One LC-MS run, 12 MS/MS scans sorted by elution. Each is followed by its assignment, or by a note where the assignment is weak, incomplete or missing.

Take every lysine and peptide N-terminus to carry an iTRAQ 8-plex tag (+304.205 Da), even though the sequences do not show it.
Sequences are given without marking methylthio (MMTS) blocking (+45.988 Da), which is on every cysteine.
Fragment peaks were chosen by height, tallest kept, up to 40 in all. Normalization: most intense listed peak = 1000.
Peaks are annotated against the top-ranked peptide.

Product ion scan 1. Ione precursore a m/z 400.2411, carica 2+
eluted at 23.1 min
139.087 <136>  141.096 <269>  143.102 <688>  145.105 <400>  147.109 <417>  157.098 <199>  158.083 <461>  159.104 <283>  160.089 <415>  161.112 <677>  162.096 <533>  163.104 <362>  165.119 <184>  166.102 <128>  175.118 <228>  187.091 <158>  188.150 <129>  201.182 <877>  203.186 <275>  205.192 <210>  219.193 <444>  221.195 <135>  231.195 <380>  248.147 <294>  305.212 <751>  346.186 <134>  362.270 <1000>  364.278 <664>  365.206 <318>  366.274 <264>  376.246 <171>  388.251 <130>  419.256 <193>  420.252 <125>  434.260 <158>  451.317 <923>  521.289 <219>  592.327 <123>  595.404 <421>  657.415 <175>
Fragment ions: none
Interpretation: no reliable match
Measured neutral mass: 798.468 Da

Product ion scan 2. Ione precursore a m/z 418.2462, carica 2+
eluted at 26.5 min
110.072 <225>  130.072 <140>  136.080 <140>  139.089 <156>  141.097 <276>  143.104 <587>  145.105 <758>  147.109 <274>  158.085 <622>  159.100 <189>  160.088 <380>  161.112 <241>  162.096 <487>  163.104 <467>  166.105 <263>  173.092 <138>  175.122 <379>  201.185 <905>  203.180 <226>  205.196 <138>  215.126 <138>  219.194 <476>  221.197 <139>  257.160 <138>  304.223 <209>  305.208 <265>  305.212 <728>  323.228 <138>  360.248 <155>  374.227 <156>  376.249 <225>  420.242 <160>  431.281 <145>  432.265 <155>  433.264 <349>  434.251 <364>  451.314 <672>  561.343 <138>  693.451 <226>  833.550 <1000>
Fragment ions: none
Interpretation: unidentified
Measured neutral mass: 834.478 Da

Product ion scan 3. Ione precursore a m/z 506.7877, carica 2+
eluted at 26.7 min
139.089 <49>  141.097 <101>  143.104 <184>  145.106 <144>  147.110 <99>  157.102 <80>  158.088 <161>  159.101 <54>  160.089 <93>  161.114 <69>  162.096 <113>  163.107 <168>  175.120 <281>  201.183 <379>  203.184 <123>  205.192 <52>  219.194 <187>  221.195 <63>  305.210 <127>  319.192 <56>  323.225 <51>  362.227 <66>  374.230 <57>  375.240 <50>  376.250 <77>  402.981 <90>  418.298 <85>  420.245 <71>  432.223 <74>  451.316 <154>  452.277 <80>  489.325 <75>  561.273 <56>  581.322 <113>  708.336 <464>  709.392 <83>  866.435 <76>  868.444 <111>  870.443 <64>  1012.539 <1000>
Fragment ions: none
Interpretation: no confident match
Measured neutral mass: 1011.561 Da

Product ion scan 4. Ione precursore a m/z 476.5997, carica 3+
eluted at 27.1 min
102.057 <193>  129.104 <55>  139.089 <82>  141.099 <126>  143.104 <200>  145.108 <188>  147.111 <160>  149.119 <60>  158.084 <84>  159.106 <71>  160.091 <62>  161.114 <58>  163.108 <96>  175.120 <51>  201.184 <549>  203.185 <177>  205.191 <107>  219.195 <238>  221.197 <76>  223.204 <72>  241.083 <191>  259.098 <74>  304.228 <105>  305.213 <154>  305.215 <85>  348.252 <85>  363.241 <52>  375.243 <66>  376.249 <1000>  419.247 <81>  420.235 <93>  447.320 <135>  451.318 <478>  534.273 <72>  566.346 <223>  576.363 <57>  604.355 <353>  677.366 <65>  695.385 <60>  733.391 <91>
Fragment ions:
* 305.213 = whole tag
* 348.252 = a1
* 376.249 = b1
* 447.320 = a2
* 451.318 = y1
* 566.346 = y2
* 576.363 = a3
* 604.355 = b3
* 677.366 = y3-H2O
* 695.385 = y3
* 733.391 = b4
Interpretation: AVEEEDK (more likely than not, 80%) / something else (less likely, 20%)
Measured neutral mass: 1426.777 Da

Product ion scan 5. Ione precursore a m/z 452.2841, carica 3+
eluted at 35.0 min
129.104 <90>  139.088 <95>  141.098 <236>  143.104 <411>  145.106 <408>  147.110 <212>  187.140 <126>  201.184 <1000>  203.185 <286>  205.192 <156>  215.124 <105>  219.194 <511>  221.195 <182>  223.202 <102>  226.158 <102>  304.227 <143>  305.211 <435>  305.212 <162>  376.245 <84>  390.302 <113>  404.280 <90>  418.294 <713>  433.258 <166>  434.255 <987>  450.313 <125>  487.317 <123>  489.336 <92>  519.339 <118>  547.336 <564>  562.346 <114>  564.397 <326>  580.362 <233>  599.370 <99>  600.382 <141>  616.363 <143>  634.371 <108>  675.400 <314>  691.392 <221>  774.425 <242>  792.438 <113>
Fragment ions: none
Interpretation: no confident match
Measured neutral mass: 1353.830 Da

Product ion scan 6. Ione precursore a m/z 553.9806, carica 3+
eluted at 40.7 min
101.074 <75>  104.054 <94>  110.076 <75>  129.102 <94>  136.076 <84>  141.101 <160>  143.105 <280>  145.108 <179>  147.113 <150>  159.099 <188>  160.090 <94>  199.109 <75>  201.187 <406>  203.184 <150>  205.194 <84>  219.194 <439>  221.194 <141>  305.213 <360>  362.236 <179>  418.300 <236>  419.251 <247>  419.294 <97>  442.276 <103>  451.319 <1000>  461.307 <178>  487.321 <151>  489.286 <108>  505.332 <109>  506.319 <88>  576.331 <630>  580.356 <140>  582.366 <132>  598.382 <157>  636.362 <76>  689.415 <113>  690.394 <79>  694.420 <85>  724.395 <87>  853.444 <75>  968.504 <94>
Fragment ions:
* 305.213 = whole tag
* 362.236 = b1
* 451.319 = y1
* 461.307 = b2
* 576.331 = b3
* 598.382 = y2
* 689.415 = b4
Interpretation: GVDLSGNDFK (more likely than not, 70%) / something else (less likely, 30%)
Measured neutral mass: 1658.920 Da

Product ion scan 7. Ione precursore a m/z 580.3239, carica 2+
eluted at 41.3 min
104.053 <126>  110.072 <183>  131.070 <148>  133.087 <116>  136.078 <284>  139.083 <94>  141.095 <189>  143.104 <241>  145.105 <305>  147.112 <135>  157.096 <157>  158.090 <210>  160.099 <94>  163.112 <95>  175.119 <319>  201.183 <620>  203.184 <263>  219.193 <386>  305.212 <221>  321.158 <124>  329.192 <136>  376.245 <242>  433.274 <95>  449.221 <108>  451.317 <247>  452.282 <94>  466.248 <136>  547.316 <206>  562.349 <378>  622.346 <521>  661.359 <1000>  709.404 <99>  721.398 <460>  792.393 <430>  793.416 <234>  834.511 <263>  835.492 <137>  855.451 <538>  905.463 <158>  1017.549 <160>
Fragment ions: none
Interpretation: unassigned
Measured neutral mass: 1158.633 Da

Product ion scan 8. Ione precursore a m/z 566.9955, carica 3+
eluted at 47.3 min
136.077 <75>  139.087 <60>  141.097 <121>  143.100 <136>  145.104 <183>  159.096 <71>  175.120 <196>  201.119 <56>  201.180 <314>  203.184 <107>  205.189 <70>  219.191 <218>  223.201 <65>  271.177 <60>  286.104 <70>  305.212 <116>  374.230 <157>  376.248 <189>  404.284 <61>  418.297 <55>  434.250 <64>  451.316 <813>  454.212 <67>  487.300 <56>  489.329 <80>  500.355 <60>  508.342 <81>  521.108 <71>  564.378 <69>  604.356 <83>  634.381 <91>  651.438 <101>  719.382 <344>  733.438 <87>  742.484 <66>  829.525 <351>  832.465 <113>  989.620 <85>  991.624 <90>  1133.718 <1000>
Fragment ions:
* 305.212 = whole tag
* 376.248 = b1
* 434.250 = y5 2+
* 451.316 = y1
* 489.329 = b2
* 604.356 = b3
* 651.438 = y3
* 719.382 = b4
* 832.465 = b5
Interpretation: ALDDISESIK (highly likely, 90%)
Mods: only the fixed ones
Calculated mass: 1697.9661 Da
Mass error: -0.8 ppm
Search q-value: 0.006
Measured neutral mass: 1697.965 Da
Residues whose order the peaks leave open: S6-E7, S8-I9

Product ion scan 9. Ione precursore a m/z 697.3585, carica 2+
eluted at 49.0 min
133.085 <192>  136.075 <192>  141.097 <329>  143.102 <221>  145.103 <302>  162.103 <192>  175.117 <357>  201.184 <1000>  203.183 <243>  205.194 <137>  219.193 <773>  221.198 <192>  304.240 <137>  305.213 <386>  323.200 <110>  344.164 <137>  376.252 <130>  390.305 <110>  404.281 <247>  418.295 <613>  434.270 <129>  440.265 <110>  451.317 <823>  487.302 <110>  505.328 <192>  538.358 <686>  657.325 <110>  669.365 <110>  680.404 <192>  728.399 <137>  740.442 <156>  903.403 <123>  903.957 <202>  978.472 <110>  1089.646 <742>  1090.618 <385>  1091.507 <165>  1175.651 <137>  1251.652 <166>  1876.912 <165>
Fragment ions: none
Interpretation: none found
Measured neutral mass: 1392.702 Da

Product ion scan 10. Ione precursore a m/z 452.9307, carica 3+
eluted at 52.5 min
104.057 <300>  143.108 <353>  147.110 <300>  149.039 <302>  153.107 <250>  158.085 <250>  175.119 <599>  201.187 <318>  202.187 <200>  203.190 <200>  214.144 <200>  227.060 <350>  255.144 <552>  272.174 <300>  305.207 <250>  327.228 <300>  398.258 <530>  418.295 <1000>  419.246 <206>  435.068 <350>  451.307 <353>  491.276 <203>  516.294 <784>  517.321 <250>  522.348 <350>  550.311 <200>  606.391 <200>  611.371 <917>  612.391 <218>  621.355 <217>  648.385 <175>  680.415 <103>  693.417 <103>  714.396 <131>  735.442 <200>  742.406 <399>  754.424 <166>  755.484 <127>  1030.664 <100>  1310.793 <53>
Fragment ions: none
Interpretation: unidentified
Measured neutral mass: 1355.770 Da

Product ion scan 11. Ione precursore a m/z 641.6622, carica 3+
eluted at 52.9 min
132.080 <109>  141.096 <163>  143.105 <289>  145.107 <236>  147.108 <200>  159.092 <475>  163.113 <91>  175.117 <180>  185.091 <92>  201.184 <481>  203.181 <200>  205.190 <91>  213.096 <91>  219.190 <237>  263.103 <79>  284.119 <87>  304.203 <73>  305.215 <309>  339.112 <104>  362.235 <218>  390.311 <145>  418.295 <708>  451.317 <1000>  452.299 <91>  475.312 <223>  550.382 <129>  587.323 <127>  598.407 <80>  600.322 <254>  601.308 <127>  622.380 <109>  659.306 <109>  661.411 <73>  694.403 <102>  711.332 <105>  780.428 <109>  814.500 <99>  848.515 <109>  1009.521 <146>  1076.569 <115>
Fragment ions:
* 159.092 = imm W
* 362.235 = b1
* 451.317 = y1
* 475.312 = b2
* 600.322 = y2
* 622.380 = b3
* 1009.521 = b7
Interpretation: GLFSANDWQCK (more likely than not, 80%) / something else (less likely, 20%)
Measured neutral mass: 1921.965 Da

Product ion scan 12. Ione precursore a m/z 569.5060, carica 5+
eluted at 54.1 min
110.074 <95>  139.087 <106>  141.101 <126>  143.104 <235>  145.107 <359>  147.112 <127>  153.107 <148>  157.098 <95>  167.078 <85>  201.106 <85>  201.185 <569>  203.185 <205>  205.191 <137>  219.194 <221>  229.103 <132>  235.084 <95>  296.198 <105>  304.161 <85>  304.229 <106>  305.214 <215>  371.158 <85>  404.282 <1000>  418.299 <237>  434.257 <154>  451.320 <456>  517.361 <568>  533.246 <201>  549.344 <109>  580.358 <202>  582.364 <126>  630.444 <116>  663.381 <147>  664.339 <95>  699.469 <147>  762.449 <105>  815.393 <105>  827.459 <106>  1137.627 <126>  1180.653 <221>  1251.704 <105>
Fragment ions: none
Interpretation: no confident match
Measured neutral mass: 2842.494 Da

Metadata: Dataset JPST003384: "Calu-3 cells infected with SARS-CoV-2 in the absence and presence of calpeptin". Biological source: Homo sapiens. Sample conditions: strain: Calu-3; material: cells. Peptides were produced with trypsin as the protease. Which instrument? TripleTOF 5600.